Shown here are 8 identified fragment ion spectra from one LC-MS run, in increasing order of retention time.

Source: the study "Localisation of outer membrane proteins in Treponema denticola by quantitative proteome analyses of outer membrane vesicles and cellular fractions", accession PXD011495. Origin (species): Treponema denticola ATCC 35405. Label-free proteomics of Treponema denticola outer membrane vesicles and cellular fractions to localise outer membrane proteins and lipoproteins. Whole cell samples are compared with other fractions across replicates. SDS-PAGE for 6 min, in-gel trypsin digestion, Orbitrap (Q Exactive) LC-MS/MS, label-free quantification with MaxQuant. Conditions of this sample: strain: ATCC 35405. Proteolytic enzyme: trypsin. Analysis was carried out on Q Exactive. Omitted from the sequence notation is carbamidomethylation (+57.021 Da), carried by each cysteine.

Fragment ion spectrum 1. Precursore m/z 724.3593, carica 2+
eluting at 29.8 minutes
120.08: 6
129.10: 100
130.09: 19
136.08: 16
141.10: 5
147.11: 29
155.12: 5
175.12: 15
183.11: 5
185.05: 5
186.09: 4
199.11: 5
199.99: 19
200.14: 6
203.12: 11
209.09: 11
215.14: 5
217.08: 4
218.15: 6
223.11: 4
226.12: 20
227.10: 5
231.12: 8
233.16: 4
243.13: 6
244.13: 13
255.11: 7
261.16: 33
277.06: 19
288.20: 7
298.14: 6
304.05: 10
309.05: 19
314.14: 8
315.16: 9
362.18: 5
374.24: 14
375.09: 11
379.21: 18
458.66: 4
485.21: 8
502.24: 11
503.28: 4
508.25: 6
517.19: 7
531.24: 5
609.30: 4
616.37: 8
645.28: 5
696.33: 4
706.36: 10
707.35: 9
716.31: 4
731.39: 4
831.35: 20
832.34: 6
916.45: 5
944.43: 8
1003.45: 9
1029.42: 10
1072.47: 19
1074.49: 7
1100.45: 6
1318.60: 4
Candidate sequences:
#1 KADSENADLELNK via the M+1 peak	99%
Matched intensity: 44% | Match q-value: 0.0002 | Order not fixed by the main ion series: S4-E5
Marked peaks:
m/z 129.10: y1-H2O
m/z 130.09: y1-NH3
m/z 147.11: y1
m/z 183.11: b2-NH3
m/z 200.14: b2
m/z 244.13: y2-NH3
m/z 261.16: y2
m/z 298.14: b3-NH3
m/z 314.14: b6-H2O++
m/z 315.16: b3
m/z 374.24: y3
m/z 503.28: y4
m/z 531.24: b5
m/z 616.37: y5
m/z 645.28: b6
m/z 716.31: b7
m/z 731.39: y6
m/z 831.35: b8
m/z 944.43: b9
m/z 1318.60: y12

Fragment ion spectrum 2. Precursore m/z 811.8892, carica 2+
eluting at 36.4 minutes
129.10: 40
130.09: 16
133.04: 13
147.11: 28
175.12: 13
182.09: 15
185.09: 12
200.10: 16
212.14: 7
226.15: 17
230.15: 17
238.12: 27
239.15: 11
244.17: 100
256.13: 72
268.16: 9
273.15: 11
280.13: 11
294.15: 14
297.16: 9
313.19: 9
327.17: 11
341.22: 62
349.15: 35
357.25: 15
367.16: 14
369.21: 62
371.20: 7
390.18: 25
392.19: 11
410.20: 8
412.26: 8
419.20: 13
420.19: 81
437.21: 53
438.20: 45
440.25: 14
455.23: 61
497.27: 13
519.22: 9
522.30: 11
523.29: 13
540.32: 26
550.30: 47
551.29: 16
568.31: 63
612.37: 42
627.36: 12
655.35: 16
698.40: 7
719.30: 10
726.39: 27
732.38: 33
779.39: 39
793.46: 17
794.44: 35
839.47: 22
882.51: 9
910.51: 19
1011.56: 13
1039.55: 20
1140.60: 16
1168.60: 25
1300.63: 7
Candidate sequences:
#1 VRDNAVALAEECM[Oxidation]K via the M+1 peak	90%
Matched intensity: 27% | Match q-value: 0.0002 | Order not fixed by the main ion series: V1-D3, N4-V6
Marked peaks:
m/z 129.10: y1-H2O
m/z 130.09: y1-NH3
m/z 133.04: immonium C(cam)
m/z 147.11: y1
m/z 230.15: y2-CH4SO
m/z 239.15: b2-NH3
m/z 294.15: y2
m/z 371.20: b3
m/z 390.18: y3-CH4SO
m/z 519.22: y4-CH4SO
m/z 627.36: a6
m/z 655.35: b6
m/z 698.40: a7
m/z 719.30: y6-CH4SO
m/z 726.39: b7
m/z 779.39: precursor-CH4SO++
m/z 839.47: b8
m/z 882.51: a9
m/z 910.51: b9
m/z 1011.56: a10
m/z 1039.55: b10
m/z 1140.60: a11
m/z 1168.60: b11

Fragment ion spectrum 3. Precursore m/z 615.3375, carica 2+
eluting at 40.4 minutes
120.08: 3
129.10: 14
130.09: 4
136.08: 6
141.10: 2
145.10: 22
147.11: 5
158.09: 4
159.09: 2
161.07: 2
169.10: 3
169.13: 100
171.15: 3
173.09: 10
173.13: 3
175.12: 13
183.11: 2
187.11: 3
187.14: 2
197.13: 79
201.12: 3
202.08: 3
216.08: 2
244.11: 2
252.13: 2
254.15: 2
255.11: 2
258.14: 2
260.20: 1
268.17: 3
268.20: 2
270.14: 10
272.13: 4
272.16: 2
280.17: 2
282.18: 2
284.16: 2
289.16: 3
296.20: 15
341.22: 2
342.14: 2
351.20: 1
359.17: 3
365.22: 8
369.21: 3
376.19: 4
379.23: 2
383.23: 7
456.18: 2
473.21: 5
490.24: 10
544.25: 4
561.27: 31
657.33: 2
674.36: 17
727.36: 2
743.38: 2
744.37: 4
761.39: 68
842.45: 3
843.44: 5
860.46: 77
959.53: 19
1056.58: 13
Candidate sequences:
#1 TAPVVSIANSNR via the M+1 peak	99%
Matched intensity: 89% | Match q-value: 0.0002 | Order not fixed by the main ion series: T1-A2
Marked peaks:
m/z 141.10: int. AP-CO
m/z 145.10: a2
m/z 158.09: y1-NH3
m/z 169.10: int. AP
m/z 169.13: int. PV-CO
m/z 173.09: b2
m/z 173.13: int. SI-CO
m/z 175.12: y1
m/z 183.11: int. SI-H2O
m/z 187.11: int. VS
m/z 197.13: int. PV
m/z 201.12: int. SI
m/z 202.08: int. NS
m/z 252.13: b3-H2O
m/z 254.15: int. SIA-H2O
m/z 268.17: int. APV
m/z 270.14: b3
m/z 272.13: y2-NH3
m/z 272.16: int. SIA
m/z 289.16: y2
m/z 296.20: int. PVV
m/z 341.22: a4
m/z 351.20: b4-H2O
m/z 359.17: y3-NH3
m/z 369.21: b4
m/z 376.19: y3
m/z 383.23: int. PVVS
m/z 473.21: y4-NH3
m/z 490.24: y4
m/z 544.25: y5-NH3
m/z 561.27: y5
m/z 657.33: y6-NH3
m/z 674.36: y6
m/z 743.38: y7-H2O
m/z 744.37: y7-NH3
m/z 761.39: y7
m/z 842.45: y8-H2O
m/z 843.44: y8-NH3
m/z 860.46: y8
m/z 959.53: y9
m/z 1056.58: y10

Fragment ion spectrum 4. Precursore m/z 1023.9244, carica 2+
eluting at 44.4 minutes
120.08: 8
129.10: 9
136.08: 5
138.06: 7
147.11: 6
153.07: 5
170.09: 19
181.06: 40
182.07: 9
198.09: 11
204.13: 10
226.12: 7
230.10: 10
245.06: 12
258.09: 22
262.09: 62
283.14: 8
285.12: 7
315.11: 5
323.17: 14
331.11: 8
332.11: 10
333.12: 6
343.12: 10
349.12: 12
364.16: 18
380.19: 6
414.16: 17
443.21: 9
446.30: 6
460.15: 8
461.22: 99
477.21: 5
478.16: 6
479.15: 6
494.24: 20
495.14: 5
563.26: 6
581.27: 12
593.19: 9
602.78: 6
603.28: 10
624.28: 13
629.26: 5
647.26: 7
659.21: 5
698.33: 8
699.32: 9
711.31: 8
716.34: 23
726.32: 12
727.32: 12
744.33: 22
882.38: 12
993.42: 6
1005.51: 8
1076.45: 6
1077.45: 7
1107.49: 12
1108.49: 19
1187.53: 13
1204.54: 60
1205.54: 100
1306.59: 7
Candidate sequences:
#1 NM[Oxidation]SEDFTPPQGNSYPCGK via the M+2 peak	99%
Matched intensity: 72% | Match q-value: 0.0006 | Order not fixed by the main ion series: N1-M2, F6-T7, P9-Q10, G11-N12
Marked peaks:
m/z 120.08: immonium F
m/z 129.10: y1-H2O
m/z 136.08: immonium Y
m/z 147.11: y1
m/z 198.09: b2-CH4SO
m/z 204.13: y2
m/z 226.12: int. PQ
m/z 230.10: int. PC-CO
m/z 245.06: b2-NH3
m/z 258.09: int. PC
m/z 262.09: b2
m/z 283.14: int. PQG
m/z 285.12: b3-CH4SO
m/z 315.11: int. PCG
m/z 323.17: int. PPQ
m/z 331.11: b3-H2O
m/z 332.11: int. SED
m/z 349.12: b3
m/z 364.16: y3
m/z 380.19: int. PPQG
m/z 414.16: b4-CH4SO
m/z 443.21: y4-H2O
m/z 460.15: b4-H2O
m/z 461.22: y4
m/z 478.16: b4
m/z 494.24: int. PPQGN
m/z 581.27: int. PPQGNS
m/z 593.19: b5
m/z 602.78: y11++
m/z 603.28: y11++ M+1
m/z 624.28: y5
m/z 711.31: y6
m/z 882.38: y8
m/z 993.42: y9-NH3
m/z 1107.49: y10
m/z 1108.49: y10 M+1
m/z 1204.54: y11
m/z 1205.54: y11 M+1

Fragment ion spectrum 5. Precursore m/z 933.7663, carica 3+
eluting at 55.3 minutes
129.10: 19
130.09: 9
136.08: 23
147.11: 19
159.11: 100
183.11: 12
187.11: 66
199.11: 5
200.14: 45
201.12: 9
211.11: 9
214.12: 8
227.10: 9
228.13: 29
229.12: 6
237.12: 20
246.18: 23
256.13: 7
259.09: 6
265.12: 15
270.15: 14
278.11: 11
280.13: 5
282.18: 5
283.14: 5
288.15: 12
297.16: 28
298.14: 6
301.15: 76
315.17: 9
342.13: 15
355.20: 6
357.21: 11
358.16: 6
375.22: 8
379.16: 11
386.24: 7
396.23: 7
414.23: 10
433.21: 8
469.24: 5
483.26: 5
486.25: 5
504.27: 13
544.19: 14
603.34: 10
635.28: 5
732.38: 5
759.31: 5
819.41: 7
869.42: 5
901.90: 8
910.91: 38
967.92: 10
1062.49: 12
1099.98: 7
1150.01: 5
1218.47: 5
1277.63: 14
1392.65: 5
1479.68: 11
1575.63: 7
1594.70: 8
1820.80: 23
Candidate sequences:
#1 SVNLSVTYNPEDSDSKENSEVEEVK via the M+1 peak	99%
Matched intensity: 92% | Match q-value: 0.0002 | Order not fixed by the main ion series: S1-V2, S5-V6, T7-Y8, P10-E11, S15-K16, E17-N18
Marked peaks:
m/z 129.10: y1-H2O
m/z 130.09: y1-NH3
m/z 136.08: immonium Y
m/z 147.11: y1
m/z 159.11: a2
m/z 183.11: int. LS-H2O
m/z 187.11: b2
m/z 199.11: int. PE-CO
m/z 200.14: int. NL-CO
m/z 201.12: int. LS
m/z 211.11: int. EV-H2O
m/z 214.12: int. VN
m/z 227.10: int. PE
m/z 228.13: int. NL
m/z 229.12: int. EV
m/z 237.12: int. TY-CO
m/z 246.18: y2
m/z 259.09: int. EE
m/z 265.12: int. TY
m/z 270.15: int. SVT-H2O
m/z 278.11: int. YN
m/z 283.14: b3-H2O
m/z 288.15: int. SVT
m/z 297.16: int. NLS-H2O
m/z 301.15: b3
m/z 315.17: int. NLS
m/z 342.13: int. PED
m/z 357.21: y3-H2O
m/z 358.16: int. EVE
m/z 375.22: y3
m/z 379.16: int. TYN
m/z 386.24: a4
m/z 396.23: b4-H2O
m/z 414.23: b4
m/z 483.26: b5-H2O
m/z 486.25: y4-H2O
m/z 504.27: y4
m/z 544.19: int. PEDSD
m/z 603.34: y5
m/z 732.38: y6
m/z 819.41: y7
m/z 901.90: y16-H2O++
m/z 910.91: y16++
m/z 967.92: y17++
m/z 1062.49: y9
m/z 1099.98: y19++
m/z 1277.63: y11
m/z 1392.65: y12
m/z 1479.68: y13
m/z 1594.70: y14
m/z 1820.80: y16

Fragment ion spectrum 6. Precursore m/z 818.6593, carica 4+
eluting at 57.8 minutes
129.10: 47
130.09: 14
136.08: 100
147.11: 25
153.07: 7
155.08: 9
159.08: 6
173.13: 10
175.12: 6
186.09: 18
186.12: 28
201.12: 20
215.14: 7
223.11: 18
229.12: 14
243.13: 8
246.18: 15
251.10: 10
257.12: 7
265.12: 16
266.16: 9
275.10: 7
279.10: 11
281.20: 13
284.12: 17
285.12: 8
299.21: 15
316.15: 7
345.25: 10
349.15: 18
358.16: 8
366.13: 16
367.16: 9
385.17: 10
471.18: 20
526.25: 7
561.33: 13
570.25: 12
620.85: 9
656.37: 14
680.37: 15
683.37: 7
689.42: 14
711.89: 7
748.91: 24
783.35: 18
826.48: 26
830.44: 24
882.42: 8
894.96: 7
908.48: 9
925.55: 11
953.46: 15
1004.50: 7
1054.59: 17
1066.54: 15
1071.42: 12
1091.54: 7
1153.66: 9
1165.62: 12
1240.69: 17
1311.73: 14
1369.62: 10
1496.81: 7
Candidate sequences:
#1 GKLPGETYSASYDLEYGQASVEVHKTDVVK via the M+1 peak	99%
Matched intensity: 81% | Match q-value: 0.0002 | Order not fixed by the main ion series: G1-K2, P4-T7, Y8-A10, Y12-D13, G17-Q18, T26-D27
Marked peaks:
m/z 129.10: y1-H2O
m/z 130.09: y1-NH3
m/z 136.08: immonium Y
m/z 147.11: y1
m/z 155.08: int. PG
m/z 159.08: int. SA
m/z 173.13: y3++
m/z 186.09: int. GQ
m/z 186.12: b2
m/z 201.12: int. DL-CO
m/z 215.14: int. LE-CO
m/z 223.11: int. YS-CO
m/z 229.12: int. DL
m/z 243.13: int. LE
m/z 246.18: y2
m/z 251.10: int. YS
m/z 257.12: int. GQA
m/z 265.12: int. TY
m/z 266.16: int. HK
m/z 279.10: int. YD
m/z 281.20: b3-H2O
m/z 284.12: int. PGE
m/z 299.21: b3
m/z 316.15: int. SVE
m/z 345.25: y3
m/z 349.15: int. YGQ
m/z 358.16: int. DLE
m/z 366.13: int. SYD
m/z 385.17: int. PGET
m/z 561.33: y5
m/z 620.85: y11++
m/z 656.37: y12++
m/z 683.37: b7
m/z 689.42: y6
m/z 711.89: y13-NH3++
m/z 748.91: y14++
m/z 826.48: y7
m/z 830.44: y15++
m/z 894.96: y16++
m/z 925.55: y8
m/z 1004.50: b10
m/z 1054.59: y9
m/z 1091.54: b11
m/z 1153.66: y10
m/z 1240.69: y11
m/z 1311.73: y12
m/z 1369.62: b13
m/z 1496.81: y14

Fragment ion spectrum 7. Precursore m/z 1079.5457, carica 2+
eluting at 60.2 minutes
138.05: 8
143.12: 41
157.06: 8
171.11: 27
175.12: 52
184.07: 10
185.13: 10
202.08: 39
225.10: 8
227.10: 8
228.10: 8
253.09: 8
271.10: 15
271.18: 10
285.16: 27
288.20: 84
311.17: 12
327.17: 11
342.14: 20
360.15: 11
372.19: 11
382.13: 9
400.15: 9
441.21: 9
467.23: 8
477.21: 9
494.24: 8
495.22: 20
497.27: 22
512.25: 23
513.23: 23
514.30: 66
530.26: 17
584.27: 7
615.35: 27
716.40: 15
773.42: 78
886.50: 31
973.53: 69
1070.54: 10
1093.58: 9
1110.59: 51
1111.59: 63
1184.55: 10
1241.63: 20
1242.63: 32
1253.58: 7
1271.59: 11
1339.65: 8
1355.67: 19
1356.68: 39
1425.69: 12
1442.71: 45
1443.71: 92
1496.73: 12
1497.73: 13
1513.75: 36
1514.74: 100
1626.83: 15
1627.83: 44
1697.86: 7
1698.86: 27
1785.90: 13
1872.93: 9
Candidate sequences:
#1 GINSSALASNMHSIGTTPEIR via the M+2 peak	99%
Matched intensity: 85% | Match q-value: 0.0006 | Order not fixed by the main ion series: G1-I2, P18-E19
Marked peaks:
m/z 143.12: a2
m/z 171.11: b2
m/z 175.12: y1
m/z 184.07: int. NS-H2O
m/z 185.13: int. AL
m/z 202.08: int. NS
m/z 225.10: int. HS
m/z 227.10: int. PE
m/z 271.18: y2-NH3
m/z 285.16: b3
m/z 288.20: y2
m/z 360.15: int. NSSA
m/z 372.19: b4
m/z 441.21: b5-H2O
m/z 497.27: y4-NH3
m/z 512.25: b6-H2O
m/z 513.23: b6-NH3
m/z 514.30: y4
m/z 530.26: b6
m/z 615.35: y5
m/z 716.40: y6
m/z 773.42: y7
m/z 886.50: y8
m/z 973.53: y9
m/z 1110.59: y10
m/z 1111.59: y10 M+1
m/z 1241.63: y11
m/z 1242.63: y11 M+1
m/z 1355.67: y12
m/z 1356.68: y12 M+1
m/z 1425.69: y13-NH3
m/z 1442.71: y13
m/z 1443.71: y13 M+1
m/z 1496.73: y14-NH3
m/z 1497.73: y14-NH3 M+1
m/z 1513.75: y14
m/z 1514.74: y14 M+1
m/z 1626.83: y15
m/z 1627.83: y15 M+1
m/z 1697.86: y16
m/z 1698.86: y16 M+1

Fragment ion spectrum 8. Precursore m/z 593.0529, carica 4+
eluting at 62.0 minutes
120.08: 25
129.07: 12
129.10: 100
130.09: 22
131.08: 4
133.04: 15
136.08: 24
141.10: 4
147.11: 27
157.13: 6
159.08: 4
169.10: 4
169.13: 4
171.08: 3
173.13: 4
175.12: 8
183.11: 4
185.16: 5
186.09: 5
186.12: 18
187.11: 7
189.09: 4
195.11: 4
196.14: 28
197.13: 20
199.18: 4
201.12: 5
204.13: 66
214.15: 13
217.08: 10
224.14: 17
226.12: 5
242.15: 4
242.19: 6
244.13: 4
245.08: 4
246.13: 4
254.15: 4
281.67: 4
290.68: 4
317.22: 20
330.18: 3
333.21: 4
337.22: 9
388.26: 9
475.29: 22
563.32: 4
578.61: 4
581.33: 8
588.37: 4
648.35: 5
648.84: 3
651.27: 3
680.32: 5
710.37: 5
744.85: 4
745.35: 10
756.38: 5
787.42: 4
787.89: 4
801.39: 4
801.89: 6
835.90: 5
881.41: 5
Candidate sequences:
#1 QILKDEESEYRDLCISAIGK via the M+2 peak	90%
Matched intensity: 72% | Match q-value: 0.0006 | Order not fixed by the main ion series: Q1-I2, L3-E7, S8-E9, Y10-C14
Marked peaks:
m/z 129.10: y1-H2O
m/z 130.09: y1-NH3
m/z 131.08: int. SA-CO
m/z 133.04: immonium C(cam)
m/z 136.08: immonium Y
m/z 147.11: y1
m/z 159.08: int. SA
m/z 173.13: int. IS-CO
m/z 183.11: int. IS-H2O
m/z 186.12: y2-H2O
m/z 187.11: y2-NH3
m/z 189.09: int. ES-CO
m/z 201.12: int. IS
m/z 204.13: y2
m/z 214.15: a2
m/z 217.08: int. ES
m/z 224.14: b2-H2O
m/z 242.15: b2
m/z 242.19: int. LK
m/z 244.13: int. KD
m/z 245.08: int. DE
m/z 290.68: b5-H2O++
m/z 317.22: y3
m/z 337.22: b3-H2O
m/z 388.26: y4
m/z 475.29: y5
m/z 581.33: b5-NH3
m/z 588.37: y6
m/z 648.35: y11++
m/z 710.37: b6-NH3
m/z 744.85: b12-H2O++
m/z 745.35: b12-NH3++
m/z 756.38: y13++
m/z 801.39: b13-H2O++
m/z 801.89: b13-NH3++
m/z 881.41: b14-H2O++